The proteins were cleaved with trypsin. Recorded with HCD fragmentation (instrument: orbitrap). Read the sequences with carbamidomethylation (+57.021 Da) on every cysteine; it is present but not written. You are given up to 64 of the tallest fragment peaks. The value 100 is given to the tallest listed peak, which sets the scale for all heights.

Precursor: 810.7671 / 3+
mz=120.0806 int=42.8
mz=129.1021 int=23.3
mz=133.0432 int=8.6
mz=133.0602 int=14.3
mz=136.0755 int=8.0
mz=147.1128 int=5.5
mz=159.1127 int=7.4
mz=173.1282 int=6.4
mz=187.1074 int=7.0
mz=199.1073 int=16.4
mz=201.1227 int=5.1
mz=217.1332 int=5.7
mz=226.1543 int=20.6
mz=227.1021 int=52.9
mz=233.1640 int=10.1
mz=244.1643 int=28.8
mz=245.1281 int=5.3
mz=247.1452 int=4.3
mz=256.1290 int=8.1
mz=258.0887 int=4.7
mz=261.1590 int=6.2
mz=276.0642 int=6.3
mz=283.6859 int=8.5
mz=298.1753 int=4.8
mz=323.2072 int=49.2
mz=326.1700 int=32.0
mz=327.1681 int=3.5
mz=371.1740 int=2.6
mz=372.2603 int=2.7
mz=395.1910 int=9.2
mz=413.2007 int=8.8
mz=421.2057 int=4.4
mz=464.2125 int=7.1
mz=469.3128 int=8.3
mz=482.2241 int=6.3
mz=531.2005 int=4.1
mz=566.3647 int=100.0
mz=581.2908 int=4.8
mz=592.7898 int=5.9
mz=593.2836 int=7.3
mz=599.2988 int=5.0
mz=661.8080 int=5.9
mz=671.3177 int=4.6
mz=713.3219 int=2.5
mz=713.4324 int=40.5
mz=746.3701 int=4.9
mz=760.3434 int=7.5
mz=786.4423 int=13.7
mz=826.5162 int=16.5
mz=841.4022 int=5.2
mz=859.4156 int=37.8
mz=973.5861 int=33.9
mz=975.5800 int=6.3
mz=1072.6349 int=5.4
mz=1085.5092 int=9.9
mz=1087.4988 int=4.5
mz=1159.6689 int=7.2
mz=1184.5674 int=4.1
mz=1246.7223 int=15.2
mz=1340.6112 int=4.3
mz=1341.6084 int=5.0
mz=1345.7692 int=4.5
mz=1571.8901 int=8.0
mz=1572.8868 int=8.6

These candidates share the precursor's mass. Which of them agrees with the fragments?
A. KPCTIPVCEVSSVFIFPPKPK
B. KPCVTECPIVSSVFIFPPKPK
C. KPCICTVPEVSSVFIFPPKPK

C
Matches (b and y ions) = 17 for A, 17 for B and 20 for C.

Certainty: very high
Annotation: [(566.3647, "y5"), (227.1021, "internal PE"), (323.2072, "internal PPK"), (120.0806, "Imm-F"), (713.4324, "y6"), (859.4156, "b7"), (973.5861, "y8"), (326.1700, "internal VPE"), (244.1643, "y2"), (129.1021, "y1-H2O"), (226.1543, "b2"), (826.5162, "y7"), (199.1073, "internal PE-CO"), (1246.7223, "y11"), (786.4423, "y14^2"), (233.1640, "internal FI-CO"), (1085.5092, "b9"), (413.2007, "internal PEVS"), (133.0432, "Imm-C(cam)"), (1572.8868, "y14 M+1"), (283.6859, "y5^2"), (469.3128, "y4"), (1571.8901, "y14"), (760.3434, "b6"), (159.1127, "internal VS-CO"), (1159.6689, "y10"), (187.1074, "internal VS"), (173.1282, "internal TV-CO"), (261.1590, "internal FI"), (592.7898, "b10^2"), (217.1332, "internal FP-CO"), (147.1128, "y1"), (245.1281, "internal FP"), (841.4022, "b7-H2O"), (201.1227, "internal TV"), (1341.6084, "b12-NH3"), (599.2988, "internal PEVSSV"), (298.1753, "internal TVP"), (258.0887, "internal PC"), (671.3177, "b12-NH3^2"), (1345.7692, "y12"), (421.2057, "b7-H2O^2"), (1340.6112, "b12-H2O"), (247.1452, "internal VF"), (1184.5674, "b10"), (531.2005, "internal PCIC"), (372.2603, "y3"), (371.1740, "internal PCI")]